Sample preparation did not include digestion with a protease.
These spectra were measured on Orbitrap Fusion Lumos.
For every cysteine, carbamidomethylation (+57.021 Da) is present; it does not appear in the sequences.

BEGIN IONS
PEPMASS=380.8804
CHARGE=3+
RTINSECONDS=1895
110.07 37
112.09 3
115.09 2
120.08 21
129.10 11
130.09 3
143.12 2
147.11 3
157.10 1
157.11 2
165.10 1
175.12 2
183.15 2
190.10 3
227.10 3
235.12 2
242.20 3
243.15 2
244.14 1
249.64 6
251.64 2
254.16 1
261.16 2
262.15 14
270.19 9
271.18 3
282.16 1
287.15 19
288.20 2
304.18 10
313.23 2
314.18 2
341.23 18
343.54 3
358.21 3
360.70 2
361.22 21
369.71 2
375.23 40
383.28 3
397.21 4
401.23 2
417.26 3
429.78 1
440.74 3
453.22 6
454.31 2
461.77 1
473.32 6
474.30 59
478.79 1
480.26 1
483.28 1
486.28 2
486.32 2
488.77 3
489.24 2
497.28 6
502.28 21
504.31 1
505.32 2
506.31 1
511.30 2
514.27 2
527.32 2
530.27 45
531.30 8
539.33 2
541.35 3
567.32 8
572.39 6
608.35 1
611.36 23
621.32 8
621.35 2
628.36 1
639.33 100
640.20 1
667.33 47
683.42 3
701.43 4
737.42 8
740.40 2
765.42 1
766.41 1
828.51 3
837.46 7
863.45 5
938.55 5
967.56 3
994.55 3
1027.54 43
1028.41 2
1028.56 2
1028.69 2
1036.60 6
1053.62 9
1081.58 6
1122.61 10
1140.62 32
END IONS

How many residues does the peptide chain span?
Peptide length = 9 residues.

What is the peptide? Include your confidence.
FRPEHVSRL
How sure: 0.99

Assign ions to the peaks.
288.20 (y2) | 375.23 (y3) | 474.30 (y4) | 611.36 (y5) | 740.40 (y6) | 837.46 (y7) | 497.28 (y8^2) | 304.18 (b2) | 401.23 (b3) | 530.27 (b4) | 667.33 (b5) | 271.18 (y2-NH3) | 358.21 (y3-NH3) | 488.77 (y8-NH3^2) | 287.15 (b2-NH3) | 502.28 (a4) | 639.33 (a5) | 1140.62 (precursor) | 227.10 (internal PE) | 244.14 (internal SR) | 254.16 (internal RP) | 480.26 (internal HVSR) | 110.07 (imm H) | 112.09 (imm R-NH3) | 120.08 (imm F)
Looks chimeric with: RIFNPHLNK (3+, m/z 380.22): 147.11 (y1) | 261.16 (y2) | 270.19 (b2) | 417.26 (b3) | 511.30 (y4) | 531.30 (b4) | 608.35 (y5) | 628.36 (b5) | 765.42 (b6)